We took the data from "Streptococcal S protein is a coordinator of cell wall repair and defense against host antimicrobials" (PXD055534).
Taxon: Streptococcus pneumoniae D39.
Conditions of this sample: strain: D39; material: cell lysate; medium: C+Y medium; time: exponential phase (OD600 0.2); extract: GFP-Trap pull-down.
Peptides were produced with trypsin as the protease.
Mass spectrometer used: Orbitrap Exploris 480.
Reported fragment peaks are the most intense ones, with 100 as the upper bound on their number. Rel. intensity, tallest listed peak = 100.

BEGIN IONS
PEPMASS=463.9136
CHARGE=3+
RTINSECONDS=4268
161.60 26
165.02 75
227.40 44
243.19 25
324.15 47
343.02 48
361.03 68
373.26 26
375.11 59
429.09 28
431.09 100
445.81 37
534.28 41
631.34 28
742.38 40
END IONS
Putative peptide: WHPLPQEEVVR, fairly high, 90%
Formula: C64H96N18O17 | Calculated mass: 1388.7201 Da | Precursor mass error: -0.8 ppm | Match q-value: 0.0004 | Protein: Alpha-galactosylglucosyldiacylglycerol synthase (cpoA, Q8DPV9) | Protein positions: 175-185
Matched peaks: b2 = 324.15 | y3 = 373.26 | b4 = 534.28 | b5 = 631.34 | b6-NH3 = 742.38